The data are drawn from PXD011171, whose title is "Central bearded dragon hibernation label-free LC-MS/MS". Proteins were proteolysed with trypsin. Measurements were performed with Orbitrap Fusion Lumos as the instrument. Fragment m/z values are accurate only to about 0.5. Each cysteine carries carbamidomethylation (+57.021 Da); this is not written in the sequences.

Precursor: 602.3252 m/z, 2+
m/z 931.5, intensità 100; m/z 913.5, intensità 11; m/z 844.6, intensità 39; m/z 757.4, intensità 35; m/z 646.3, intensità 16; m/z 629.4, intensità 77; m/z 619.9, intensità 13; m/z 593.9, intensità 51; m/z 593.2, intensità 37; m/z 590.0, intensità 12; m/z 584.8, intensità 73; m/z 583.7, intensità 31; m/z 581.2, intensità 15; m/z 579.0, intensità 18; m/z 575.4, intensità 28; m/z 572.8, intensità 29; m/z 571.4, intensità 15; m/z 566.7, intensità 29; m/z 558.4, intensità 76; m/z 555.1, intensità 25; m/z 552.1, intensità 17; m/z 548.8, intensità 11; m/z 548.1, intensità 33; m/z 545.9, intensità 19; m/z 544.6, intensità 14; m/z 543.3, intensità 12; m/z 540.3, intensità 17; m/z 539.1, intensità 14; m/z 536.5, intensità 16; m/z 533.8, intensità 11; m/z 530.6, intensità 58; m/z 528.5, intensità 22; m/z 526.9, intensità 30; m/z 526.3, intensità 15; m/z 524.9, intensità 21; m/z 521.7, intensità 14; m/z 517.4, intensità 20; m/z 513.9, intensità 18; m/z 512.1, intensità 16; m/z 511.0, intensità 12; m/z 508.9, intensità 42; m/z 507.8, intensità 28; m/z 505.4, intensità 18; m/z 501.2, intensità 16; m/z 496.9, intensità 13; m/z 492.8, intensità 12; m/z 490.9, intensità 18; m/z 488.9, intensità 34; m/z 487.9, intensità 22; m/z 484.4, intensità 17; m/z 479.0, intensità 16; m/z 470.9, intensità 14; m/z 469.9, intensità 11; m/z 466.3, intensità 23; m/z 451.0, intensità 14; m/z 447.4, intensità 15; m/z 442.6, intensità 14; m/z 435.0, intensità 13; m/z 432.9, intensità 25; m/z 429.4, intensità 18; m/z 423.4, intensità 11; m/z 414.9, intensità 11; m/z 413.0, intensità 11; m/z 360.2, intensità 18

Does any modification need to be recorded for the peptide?
No, none to report.

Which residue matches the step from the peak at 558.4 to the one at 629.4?
The two peaks differ by 71.0; this matches alanine (A), residue mass 71.0.

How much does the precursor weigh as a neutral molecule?
M = (m/z − 1.00728) × 2 = 1202.636 Da.

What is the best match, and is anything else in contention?
SGKSSKAGGPATR
Match probability: 99%

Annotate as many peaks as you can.
558.4 -> y6; 629.4 -> y7; 757.4 -> y8; 844.6 -> y9; 931.5 -> y10; 466.3 -> y10^2; 530.6 -> y11^2; 360.2 -> b4; 447.4 -> b5; 575.4 -> b6; 646.3 -> b7; 429.4 -> b5-H2O or b10^2; 593.2 -> precursor-H2O^2

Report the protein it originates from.
Neurosecretory protein VGF (VGF, A0A6J0TCD3), residues 473 to 485.